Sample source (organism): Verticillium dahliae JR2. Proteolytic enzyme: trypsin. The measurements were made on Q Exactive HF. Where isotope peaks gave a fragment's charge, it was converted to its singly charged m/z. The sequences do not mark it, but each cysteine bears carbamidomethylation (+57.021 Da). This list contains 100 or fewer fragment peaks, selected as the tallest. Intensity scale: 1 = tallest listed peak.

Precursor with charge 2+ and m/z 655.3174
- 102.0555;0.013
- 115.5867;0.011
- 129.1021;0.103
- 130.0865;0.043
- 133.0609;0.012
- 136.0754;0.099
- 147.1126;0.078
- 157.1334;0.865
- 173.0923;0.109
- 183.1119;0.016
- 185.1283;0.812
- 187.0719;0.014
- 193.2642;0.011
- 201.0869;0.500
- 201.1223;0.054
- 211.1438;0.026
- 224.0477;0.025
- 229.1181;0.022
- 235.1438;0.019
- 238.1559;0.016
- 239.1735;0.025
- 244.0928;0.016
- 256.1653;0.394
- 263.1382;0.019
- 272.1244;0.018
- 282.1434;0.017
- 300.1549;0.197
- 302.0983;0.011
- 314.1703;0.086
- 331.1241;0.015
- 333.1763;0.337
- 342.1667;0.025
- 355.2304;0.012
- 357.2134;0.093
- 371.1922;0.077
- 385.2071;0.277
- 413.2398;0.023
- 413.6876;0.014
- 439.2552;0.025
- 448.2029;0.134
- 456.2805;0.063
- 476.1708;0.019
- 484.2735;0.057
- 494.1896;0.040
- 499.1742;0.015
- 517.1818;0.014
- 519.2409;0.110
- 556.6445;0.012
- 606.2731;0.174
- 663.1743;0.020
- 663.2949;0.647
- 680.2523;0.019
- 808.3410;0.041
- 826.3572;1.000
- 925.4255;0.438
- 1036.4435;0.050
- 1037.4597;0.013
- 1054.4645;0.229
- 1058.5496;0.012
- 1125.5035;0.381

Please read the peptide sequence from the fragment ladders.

Precursor m/z 655.3174 at 2+ works out to 1308.620 Da neutral mass.

With water plus a proton (19.018) as the starting point, the y ladder from the C-terminus reads:
y1 147.1126: +128.0948 = K
y 333.1763: +186.0637 = a mass that would fit W, or A + D, or E + G
y 448.2029: +115.0266 = D
y 519.2409: +71.0380 = A
y 606.2731: +87.0322 = S
y 663.2949: +57.0218 = G
y 826.3572: +163.0623 = Y
y 925.4255: +99.0683 = V
y 1054.4645: +129.0390 = E
y 1125.5035: +71.0390 = A
End of the y ladder to MH+: 184.12 = a mass that would fit A + L/I

b series | from N-terminus | start H+ (1.007):
b2 185.1283: +184.1210 = a mass that would fit A + L/I
b3 256.1653: +71.0370 = A
b4 385.2071: +129.0418 = E
b5 484.2735: +99.0664 = V

Sequence with mass gaps: [184.1210 Da]AEVYGSAD[186.0637 Da]K.

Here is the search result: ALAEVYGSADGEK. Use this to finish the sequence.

The gap of 184.1210 is AL, calculated 184.121.
The gap of 186.0637 is GE, calculated 186.064.
The whole peptide comes to 1308.620 Da, against 1308.620 measured.

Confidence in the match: 99%
Annotation:
y8 826.36
a2 157.13
b2 185.13
y7 663.29
internal AE 201.09
y9 925.43
b3 256.17
y11 1125.50
y3 333.18
b4 385.21
y10 1054.46
internal AEV 300.15
y6 606.27
y4 448.20
y5 519.24
internal AE-CO 173.09
y1-H2O 129.10
imm Y 136.08
a4 357.21
internal LAE 314.17
y1 147.11
a5 456.28
b5 484.27
internal EV-CO 201.12
y1-NH3 130.09
y8-H2O 808.34
internal LAEV 413.24
internal EV 229.12
internal VY-CO 235.14
internal VY 263.14
internal AEV-H2O 282.14
b3-H2O 238.16
internal ADG 244.09
internal GSAD 331.12
internal AD 187.07
imm E 102.06
internal DGE 302.10